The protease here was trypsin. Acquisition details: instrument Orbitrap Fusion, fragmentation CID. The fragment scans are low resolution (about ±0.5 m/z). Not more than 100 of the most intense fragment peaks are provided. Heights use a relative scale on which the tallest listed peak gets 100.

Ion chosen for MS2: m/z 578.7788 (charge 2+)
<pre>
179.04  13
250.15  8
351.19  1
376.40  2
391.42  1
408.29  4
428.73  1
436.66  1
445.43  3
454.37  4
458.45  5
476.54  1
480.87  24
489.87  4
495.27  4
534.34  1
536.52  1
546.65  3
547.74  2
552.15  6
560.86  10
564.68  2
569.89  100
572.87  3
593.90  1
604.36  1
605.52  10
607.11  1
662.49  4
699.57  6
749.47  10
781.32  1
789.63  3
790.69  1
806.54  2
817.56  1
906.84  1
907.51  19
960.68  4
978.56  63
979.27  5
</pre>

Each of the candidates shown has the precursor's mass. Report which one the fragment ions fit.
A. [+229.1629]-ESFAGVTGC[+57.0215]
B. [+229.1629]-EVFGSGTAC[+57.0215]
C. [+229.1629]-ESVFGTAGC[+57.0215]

B. Ion types: b and y; matched: 4 for A, 14 for B and 4 for C.

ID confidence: secure
Labelled peaks:
precursor-H2O 2+	569.89
b8	978.56
b7	907.51
y1	179.04
b3	605.52
b5	749.47
y2	250.15
y6	552.15
y7	699.57
b2	458.45
b4	662.49
y4	408.29
b8-H2O	960.68
y5	495.27
b6	806.54
y3	351.19